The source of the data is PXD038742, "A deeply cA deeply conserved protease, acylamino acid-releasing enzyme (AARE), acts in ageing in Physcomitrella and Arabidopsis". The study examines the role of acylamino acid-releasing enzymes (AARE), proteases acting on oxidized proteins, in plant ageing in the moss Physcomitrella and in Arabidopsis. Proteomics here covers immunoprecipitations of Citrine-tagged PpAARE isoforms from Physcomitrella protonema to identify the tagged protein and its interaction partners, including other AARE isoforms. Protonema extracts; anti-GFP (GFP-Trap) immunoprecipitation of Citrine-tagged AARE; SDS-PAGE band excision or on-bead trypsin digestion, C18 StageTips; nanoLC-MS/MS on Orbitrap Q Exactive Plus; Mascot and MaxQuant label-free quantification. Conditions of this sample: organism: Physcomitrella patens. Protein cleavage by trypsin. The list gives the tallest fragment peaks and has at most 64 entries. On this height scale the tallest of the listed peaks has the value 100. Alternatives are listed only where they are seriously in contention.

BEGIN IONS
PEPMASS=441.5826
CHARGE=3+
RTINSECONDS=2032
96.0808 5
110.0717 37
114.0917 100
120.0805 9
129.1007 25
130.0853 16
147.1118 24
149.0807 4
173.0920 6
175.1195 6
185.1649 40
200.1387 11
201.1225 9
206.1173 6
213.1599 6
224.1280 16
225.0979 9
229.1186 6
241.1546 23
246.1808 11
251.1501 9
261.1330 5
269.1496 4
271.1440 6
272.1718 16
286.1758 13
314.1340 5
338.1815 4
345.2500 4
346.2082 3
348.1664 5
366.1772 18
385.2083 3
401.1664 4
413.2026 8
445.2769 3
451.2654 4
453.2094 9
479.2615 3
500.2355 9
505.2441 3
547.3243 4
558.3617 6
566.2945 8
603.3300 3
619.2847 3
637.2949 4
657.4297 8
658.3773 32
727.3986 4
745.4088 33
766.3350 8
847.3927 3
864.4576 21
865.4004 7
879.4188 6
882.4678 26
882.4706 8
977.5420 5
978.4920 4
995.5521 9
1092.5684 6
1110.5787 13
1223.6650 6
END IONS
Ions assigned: 147.1118 -> y1 +K, 246.1808 -> y2 +V, 345.2500 -> y3 +V, 658.3773 -> y6 +PSE, 745.4088 -> y7 +S, 882.4678 -> y8 +H, 995.5521 -> y9 +L, 1110.5787 -> y10 +D, 1223.6650 -> y11 +I, 213.1599 -> b2 +VI, 978.4920 -> b9, 129.1007 -> y1-H2O, 130.0853 -> y1-NH3, 727.3986 -> y7-H2O, 864.4576 -> y8-H2O, 977.5420 -> y9-H2O, 1092.5684 -> y10-H2O, 603.3300 -> y11-H2O^2, 185.1649 -> a2, 201.1225 -> internal ID-CO, 225.0979 -> internal HS, 229.1186 -> internal ID, 251.1501 -> internal LH, 314.1340 -> internal PSE, 338.1815 -> internal LHS, 366.1772 -> internal DLH, 401.1664 -> internal SPSE, 413.2026 -> internal PSEV, 453.2094 -> internal DLHS, 479.2615 -> internal IDLH, 110.0717 -> imm(H)
Shortlist:
1) VIDLHSPSEVVK | confident, 99%
Mods: none; Calculated monoisotopic mass: 1321.7242 Da; Error: +1.4 ppm; Backbone bonds with an ion: 9 of 11